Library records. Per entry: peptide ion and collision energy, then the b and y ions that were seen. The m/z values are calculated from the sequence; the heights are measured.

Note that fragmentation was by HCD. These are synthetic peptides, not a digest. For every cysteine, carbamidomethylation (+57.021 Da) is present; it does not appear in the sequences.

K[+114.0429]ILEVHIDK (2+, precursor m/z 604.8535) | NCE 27
147.113[9] "y1"
262.140[22] "y2"
356.229[25] "b2"
375.224[11] "y3"
417.745[6] "b6++"
469.313[12] "b3"
474.287[1] "b7++"
512.283[19] "y4"
531.801[11] "b8++"
598.356[7] "b4"
611.351[17] "y5"
697.424[10] "b5"
740.394[26] "y6"
834.483[12] "b6"
853.478[100] "y7"
947.567[16] "b7"
966.562[15] "y8"
1062.594[7] "b8"

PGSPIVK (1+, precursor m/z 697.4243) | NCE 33
147.113[20] "y1"
155.081[9] "b2"
242.114[63] "b3"
246.181[40] "y2"
339.166[42] "b4"
359.265[9] "y3"
452.250[100] "b5"
456.318[99] "y4"
543.350[20] "y5"
551.319[56] "b6"
600.372[20] "y6"

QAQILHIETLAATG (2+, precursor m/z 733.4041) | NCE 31
177.087[100] "y2"
200.103[21] "b2"
248.124[16] "y3"
319.161[4] "y4"
328.162[19] "b3"
441.246[10] "b4"
467.261[12] "b8++"
517.785[75] "b9++"
554.330[5] "b5"
574.327[36] "b10++"
609.846[26] "b11++"
645.364[11] "b12++"
691.389[18] "b6"
804.473[19] "b7"
933.515[17] "b8"
1034.563[37] "b9"
1147.647[22] "b10"
1218.684[38] "b11"
1289.721[17] "b12"

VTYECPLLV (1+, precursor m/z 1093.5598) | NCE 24
441.307[60] "y4"
493.229[3] "b4"
601.338[22] "y5"
653.260[28] "b5"
730.380[6] "y6"
750.313[5] "b6"
863.397[33] "b7"
893.444[7] "y7"
976.481[100] "b8"

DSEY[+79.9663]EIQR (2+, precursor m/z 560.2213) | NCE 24
175.119[32] "y1"
203.066[23] "b2"
303.178[36] "y2"
332.109[9] "b3"
416.262[22] "y3"
459.192[50] "y6++"
502.708[36] "y7++"
545.304[35] "y4"
575.138[13] "b4"
704.181[15] "b5"
788.334[100] "y5"
817.265[6] "b6"
917.376[41] "y6"
945.324[4] "b7"

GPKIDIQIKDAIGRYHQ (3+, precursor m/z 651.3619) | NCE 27
147.076[51] "y1"
155.081[38] "b2"
283.176[45] "b3"
284.135[18] "y2"
376.719[11] "b7++"
387.206[4] "y6++"
396.261[52] "b4"
422.725[13] "y7++"
447.199[6] "y3"
480.238[9] "y8++"
497.308[3] "b9++"
511.287[29] "b5"
544.286[33] "y9++"
554.822[33] "b10++"
590.340[24] "b11++"
600.828[20] "y10++"
624.372[27] "b6"
646.882[13] "b12++"
660.321[64] "y5"
664.857[12] "y11++"
721.399[43] "y12++"
752.430[34] "b7"
753.444[16] "b14++"
773.405[30] "y6"
778.913[87] "y13++"
834.975[6] "b15++"
835.455[100] "y14++"
844.442[32] "y7"
865.514[41] "b8"
899.502[43] "y15++"
903.505[36] "b16++"
959.469[76] "y8"
993.609[3] "b9"
1087.564[24] "y9"
1108.636[2] "b10"
1200.648[8] "y10"

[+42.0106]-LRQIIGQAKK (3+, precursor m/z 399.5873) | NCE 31
147.113[8] "y1"
220.634[2] "b3++"
266.166[7] "y5++"
275.208[13] "y2"
277.176[1] "b4++"
312.203[14] "b2"
322.708[5] "y6++"
346.245[16] "y3"
440.262[83] "b3"
474.303[5] "y4"
521.330[5] "y9++"
531.325[86] "y5"
553.346[100] "b4"
644.409[15] "y6"
666.430[6] "b5"
723.451[3] "b6"

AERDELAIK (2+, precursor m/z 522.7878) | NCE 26
147.113[53] "y1"
260.197[24] "y2"
331.234[7] "y3"
357.188[1] "b3"
357.674[3] "b6++"
393.193[9] "b7++"
422.748[12] "y7++"
444.318[9] "y4"
472.215[10] "b4"
573.361[6] "y5"
601.258[13] "b5"
688.388[1] "y6"
714.342[17] "b6"
785.379[100] "b7"
898.463[91] "b8"